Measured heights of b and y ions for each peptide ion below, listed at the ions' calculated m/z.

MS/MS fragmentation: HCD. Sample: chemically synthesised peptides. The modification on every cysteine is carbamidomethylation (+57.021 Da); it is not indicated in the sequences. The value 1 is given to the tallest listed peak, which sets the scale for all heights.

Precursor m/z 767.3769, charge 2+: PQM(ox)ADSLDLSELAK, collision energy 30
1) 147.113 0.33 y_1
2) 218.150 0.29 y_2
3) 226.119 1.00 b_2
4) 331.234 0.19 y_3
5) 373.154 0.34 b_3
6) 444.191 0.09 b_4
7) 460.277 0.09 y_4
8) 547.309 0.18 y_5
9) 559.218 0.19 b_5
10) 646.250 0.03 b_6
11) 660.393 0.19 y_6
12) 718.851 0.06 y_13^2+
13) 775.420 0.26 y_7
14) 874.361 0.14 b_8
15) 888.504 0.13 y_8
16) 975.536 0.23 y_9
17) 987.445 0.06 b_9
18) 1090.563 0.23 y_10
19) 1161.600 0.31 y_11
20) 1203.520 0.06 b_11
21) 1308.635 0.26 y_12

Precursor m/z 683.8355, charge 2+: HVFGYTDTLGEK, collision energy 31
1) 147.113 0.17 y_1
2) 237.135 1.00 b_2
3) 276.155 0.05 y_2
4) 333.177 0.14 y_3
5) 384.203 0.12 b_3
6) 446.261 0.09 y_4
7) 547.309 0.14 y_5
8) 604.288 0.05 b_5
9) 662.336 0.06 y_6
10) 763.383 0.09 y_7
11) 820.362 0.04 b_7
12) 921.410 0.06 b_8
13) 926.447 0.07 y_8
14) 983.468 0.20 y_9
15) 1130.536 0.90 y_10
16) 1229.605 0.17 y_11

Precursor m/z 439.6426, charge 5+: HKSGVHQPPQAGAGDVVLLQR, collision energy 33
1) 175.119 0.29 y_1
2) 265.176 0.04 y_4^2+
3) 266.161 0.09 b_2
4) 291.156 0.02 b_8^3+
5) 303.178 0.31 y_2
6) 323.675 0.05 b_6^2+
7) 366.193 0.04 b_10^3+
8) 387.704 0.28 b_7^2+
9) 389.872 0.05 b_11^3+
10) 408.879 0.03 b_12^3+
11) 416.262 0.76 y_3
12) 436.230 0.26 b_8^2+
13) 484.757 0.09 b_9^2+
14) 529.346 1.00 y_4
15) 548.786 0.30 b_10^2+
16) 584.305 0.13 b_11^2+
17) 612.815 0.32 b_12^2+
18) 628.414 0.21 y_5
19) 631.343 0.06 b_19^3+
20) 646.342 0.06 b_6
21) 648.334 0.11 b_13^2+
22) 676.845 0.06 b_14^2+
23) 727.482 0.05 y_6
24) 734.358 0.48 b_15^2+
25) 774.401 0.26 b_7
26) 783.892 0.09 b_16^2+
27) 899.531 0.04 y_8

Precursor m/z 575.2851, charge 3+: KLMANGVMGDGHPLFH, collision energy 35
1) 156.077 1.00 y_1
2) 242.186 0.04 b_2
3) 303.145 0.11 y_2
4) 308.168 0.02 b_6^2+
5) 354.185 0.02 y_6^2+
6) 373.227 0.02 b_3
7) 416.229 0.02 y_3
8) 440.209 0.02 y_8^2+
9) 444.264 0.02 b_4
10) 451.733 0.03 b_9^2+
11) 505.729 0.02 y_9^2+
12) 513.282 0.24 y_4
13) 558.307 0.01 b_5
14) 583.774 0.02 y_11^2+
15) 606.287 0.02 b_12^2+
16) 615.328 0.07 b_6
17) 707.362 0.03 y_6
18) 714.397 0.03 b_7
19) 879.411 0.06 y_8
20) 902.459 0.02 b_9
21) 1010.451 0.07 y_9
22) 1017.486 0.02 b_10
23) 1074.507 0.02 b_11

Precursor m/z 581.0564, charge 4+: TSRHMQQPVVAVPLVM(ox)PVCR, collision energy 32
1) 175.119 0.12 y_1
2) 266.139 0.04 y_4^2+
3) 339.657 0.04 y_5^2+
4) 371.177 0.03 b_6^2+
5) 389.191 0.04 y_6^2+
6) 434.218 0.04 y_3
7) 435.206 0.28 b_7^2+
8) 483.732 0.16 b_8^2+
9) 494.259 0.19 y_8^2+
10) 531.271 0.84 y_4
11) 533.267 0.53 b_9^2+
12) 582.801 0.62 b_10^2+
13) 613.287 0.02 b_5
14) 618.319 1.00 b_11^2+
15) 667.854 0.52 b_12^2+
16) 678.306 0.29 y_5
17) 716.369 0.11 b_19^3+
18) 716.380 0.11 b_13^2+
19) 726.907 0.02 y_13^2+
20) 741.346 0.07 b_6
21) 772.922 0.13 b_14^2+
22) 777.375 0.14 y_6
23) 869.405 0.14 b_7
24) 890.459 0.04 y_7
25) 987.511 0.12 y_8
26) 1334.700 0.03 b_12

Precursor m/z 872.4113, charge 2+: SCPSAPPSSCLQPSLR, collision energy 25
1) 175.119 0.01 y_1
2) 248.070 0.16 b_2
3) 345.123 0.01 b_3
4) 432.155 0.02 b_4
5) 472.288 0.15 y_4
6) 503.192 0.24 b_5
7) 600.245 0.02 b_6
8) 600.346 0.02 y_5
9) 621.319 0.74 y_11^2+
10) 656.838 0.04 y_12^2+
11) 748.880 1.00 y_14^2+
12) 784.329 0.01 b_8
13) 960.493 0.02 y_8
14) 1144.578 0.07 y_10
15) 1241.631 0.82 y_11
16) 1272.535 0.07 b_12
17) 1312.668 0.04 y_12
18) 1496.753 0.05 y_14